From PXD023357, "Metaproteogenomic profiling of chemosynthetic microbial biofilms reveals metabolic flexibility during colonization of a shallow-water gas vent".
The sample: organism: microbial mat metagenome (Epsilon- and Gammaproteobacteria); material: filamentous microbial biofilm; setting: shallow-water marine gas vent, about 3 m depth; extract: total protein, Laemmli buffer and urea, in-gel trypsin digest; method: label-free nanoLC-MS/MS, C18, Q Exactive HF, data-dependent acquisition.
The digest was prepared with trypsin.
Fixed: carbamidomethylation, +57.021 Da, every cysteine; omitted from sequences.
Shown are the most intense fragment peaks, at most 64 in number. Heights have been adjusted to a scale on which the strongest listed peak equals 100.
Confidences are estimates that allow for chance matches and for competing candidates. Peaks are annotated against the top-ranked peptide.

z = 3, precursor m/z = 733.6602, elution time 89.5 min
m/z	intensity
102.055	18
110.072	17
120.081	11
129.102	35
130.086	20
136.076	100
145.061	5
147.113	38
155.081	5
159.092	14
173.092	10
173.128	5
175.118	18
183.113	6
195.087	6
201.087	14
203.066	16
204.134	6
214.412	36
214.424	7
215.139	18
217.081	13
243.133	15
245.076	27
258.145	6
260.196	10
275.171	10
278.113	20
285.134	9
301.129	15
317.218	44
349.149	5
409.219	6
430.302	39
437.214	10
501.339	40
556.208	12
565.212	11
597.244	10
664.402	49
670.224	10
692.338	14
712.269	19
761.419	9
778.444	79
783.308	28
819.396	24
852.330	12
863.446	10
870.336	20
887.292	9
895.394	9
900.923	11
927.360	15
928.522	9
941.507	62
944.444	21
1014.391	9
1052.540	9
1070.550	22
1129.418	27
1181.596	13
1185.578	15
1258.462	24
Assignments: 147.113 (y1), 260.196 (y2), 317.218 (y3), 430.302 (y4), 501.339 (y5), 664.402 (y6), 778.444 (y7), 941.507 (y8), 1070.550 (y9), 1185.578 (y10), 243.133 (b2), 437.214 (b4), 597.244 (b5), 712.269 (b6), 783.308 (b7), 870.336 (b8), 927.360 (b9), 1014.391 (b10), 1129.418 (b11), 565.212 (b11++), 1258.462 (b12), 129.102 (y1-H2O), 130.086 (y1-NH3), 761.419 (y7-NH3), 1052.540 (y9-H2O), 852.330 (b8-H2O), 556.208 (b11-H2O++), 215.139 (a2), 409.219 (a4), 145.061 (internal SG), 195.087 (internal GH), 203.066 (internal SD), 217.081 (internal DE-CO), 245.076 (internal DE), 278.113 (internal YN), 349.149 (internal NYA), 102.055 (imm(E)), 110.072 (imm(H)), 136.076 (imm(Y))
Peptide matches:
  IEGHCDASGSDEYNYALGLK (prob. 0.99)
Precursor mass error: +0.1 ppm
Intensity explained: 76%
Cleavages seen: 17 of 19
Neutral mass: 2197.959 Da
Residues the ladder does not order: I1-E2, G3-H4